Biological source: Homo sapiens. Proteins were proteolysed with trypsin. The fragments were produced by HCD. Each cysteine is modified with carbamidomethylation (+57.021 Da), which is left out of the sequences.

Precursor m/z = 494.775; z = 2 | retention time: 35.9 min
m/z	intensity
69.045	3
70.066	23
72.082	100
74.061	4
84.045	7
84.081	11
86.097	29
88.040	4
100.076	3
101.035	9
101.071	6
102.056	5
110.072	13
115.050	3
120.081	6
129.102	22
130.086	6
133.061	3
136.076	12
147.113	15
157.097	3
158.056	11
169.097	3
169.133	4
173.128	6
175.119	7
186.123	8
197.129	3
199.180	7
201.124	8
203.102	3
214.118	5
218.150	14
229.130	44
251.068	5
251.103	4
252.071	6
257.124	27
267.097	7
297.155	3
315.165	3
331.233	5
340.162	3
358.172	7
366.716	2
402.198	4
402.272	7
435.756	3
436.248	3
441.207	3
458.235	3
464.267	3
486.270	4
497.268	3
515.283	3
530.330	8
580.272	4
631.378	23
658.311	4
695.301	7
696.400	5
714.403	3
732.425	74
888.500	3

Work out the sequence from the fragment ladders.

The neutral mass calculated from the precursor m/z 494.775 and charge 2+ is 987.535 Da.

The y-ion series, read from the C-terminus, with a start of 19.018 (water plus a proton):
y1 147.113: +128.095 = K
y2 218.150: +71.037 = A
y3 331.233: +113.083 = L/I
y4 402.272: +71.039 = A
y5 530.330: +128.058 = Q
y6 631.378: +101.048 = T
y7 732.425: +101.047 = T
From the final y ion to the whole peptide (MH+): 256.12 = perhaps Q + Q

b-ion series, N-terminus onward, starting at 1.007 (a proton):
b1 101.035: +100.028 = G with the terminal +43.01
b2 158.056: +57.021 = G
b3 257.124: +99.068 = V
b4 358.172: +101.048 = T
b? 658.311: +300.139 = a gap that could be H + Y, or N + W
From the last b ion to the whole peptide (MH+ - H2O): 312.22 = perhaps R + R

The peptide in the match is [Carbamyl]-GGVTTQALAK, at 987.535 Da by calculation. Caveat: nothing in these steps tells L from I.

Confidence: secure, 99%
Interpreted peaks: Imm-V = 72.082, y7 = 732.425, a3 = 229.130, Imm-L/I = 86.097, b3 = 257.124, y6 = 631.378, y1-H2O = 129.102, y1 = 147.113, y2 = 218.150, Imm-K-NH3 = 84.081, b2 = 158.056, b1 = 101.035, y2-NH3 = 201.124, y5 = 530.330, b4 = 358.172, y4 = 402.272, Imm-Q-NH3 = 84.045, y1-NH3 = 130.086, Imm-Q = 101.071, y3 = 331.233, int TTQA = 402.198, Imm-T = 74.061, b7 = 658.311, b5-H2O = 441.207, b4-H2O = 340.162, y9-H2O²⁺ = 435.756, int TT = 203.102, int GV = 157.097, y9-NH3²⁺ = 436.248, y7²⁺ = 366.716